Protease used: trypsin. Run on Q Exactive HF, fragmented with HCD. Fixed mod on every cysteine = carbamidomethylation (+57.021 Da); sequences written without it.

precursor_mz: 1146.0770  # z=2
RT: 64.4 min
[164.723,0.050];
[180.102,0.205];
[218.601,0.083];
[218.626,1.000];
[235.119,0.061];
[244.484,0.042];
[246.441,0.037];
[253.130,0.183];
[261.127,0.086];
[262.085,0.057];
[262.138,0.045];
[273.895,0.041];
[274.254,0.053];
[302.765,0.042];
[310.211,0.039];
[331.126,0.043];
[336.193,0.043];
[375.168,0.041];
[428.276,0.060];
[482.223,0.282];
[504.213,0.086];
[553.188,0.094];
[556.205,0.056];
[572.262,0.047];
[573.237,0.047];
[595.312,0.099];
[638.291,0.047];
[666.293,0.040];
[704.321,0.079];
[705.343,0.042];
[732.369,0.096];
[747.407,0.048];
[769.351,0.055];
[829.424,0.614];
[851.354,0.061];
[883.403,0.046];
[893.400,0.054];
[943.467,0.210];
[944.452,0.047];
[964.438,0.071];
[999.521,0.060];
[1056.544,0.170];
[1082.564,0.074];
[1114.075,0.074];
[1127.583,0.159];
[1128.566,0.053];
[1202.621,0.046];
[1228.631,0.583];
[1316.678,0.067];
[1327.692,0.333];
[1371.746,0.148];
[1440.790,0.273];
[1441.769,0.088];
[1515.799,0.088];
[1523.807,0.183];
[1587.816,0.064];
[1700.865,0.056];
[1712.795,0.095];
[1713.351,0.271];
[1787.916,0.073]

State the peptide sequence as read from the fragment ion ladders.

Precursor m/z 1146.0770 at 2+ works out to 2290.139 Da neutral mass.

The y series goes from the C-terminus, and its starting value is water plus a proton (19.018):
y2 262.138: +243.120 = possibly D + K, or G + W, or R + S (order not shown)
y4 482.223: +220.085 = possibly G + Y (order not shown)
y5 595.312: +113.089 = L/I
y6 732.369: +137.057 = H
y7 829.424: +97.055 = P
y8 943.467: +114.043 = N
y9 1056.544: +113.077 = L/I
y10 1127.583: +71.039 = A
y11 1228.631: +101.048 = T
y12 1327.692: +99.061 = V
y13 1440.790: +113.098 = L/I
y14 1587.816: +147.026 = M(+15.99)
y16 1787.916: +200.100 = possibly L/I + S, or T + V (order not shown)
What remains between the final y ion and the whole peptide (MH+)? 503.23 = a stretch that the mass alone does not identify

b series | from N-terminus | start H+ (1.007):
b2 261.127: +260.120 = possibly L/I + M(+15.99), or P + Y (order not shown)
b3 375.168: +114.041 = N
b4 504.213: +129.045 = E
b6 704.321: +200.108 = possibly L/I + S, or T + V (order not shown)
b7 851.354: +147.033 = M(+15.99)
b8 964.438: +113.084 = L/I

Reading, N- to C-terminus: [260.120]NE[200.108]M[+15.9949]LVTALNPHL[220.085][243.120] (unresolved stretches are given as masses). Mass does not tell L from I, so L stands for either.

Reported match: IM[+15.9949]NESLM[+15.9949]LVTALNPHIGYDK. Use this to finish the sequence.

Gap 260.120 -> IM[+15.9949] (260.119)
Gap 200.108 -> SL (200.116)
Gap 220.085 -> GY (220.085)
Gap 243.120 -> DK (243.122)
Total: 2290.134 Da calculated, 2290.139 Da from the precursor.

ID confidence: 0.99
Annotated peaks: internal-PH at 235.119, b2 at 261.127, internal-M[+15.9949]N at 262.085, y2 at 262.138, internal-NES at 331.126, b3 at 375.168, y4 at 482.223, b4 at 504.213, b5-H2O at 573.237, y5 at 595.312, b6 at 704.321, y6 at 732.369, y7 at 829.424, b7 at 851.354, y8 at 943.467, b8 at 964.438, b9-CH4SO at 999.521, y9 at 1056.544, prec-CH4SO++ at 1114.075, y10 at 1127.583, y11 at 1228.631, y12 at 1327.692, y13 at 1440.790, y14 at 1587.816, y16 at 1787.916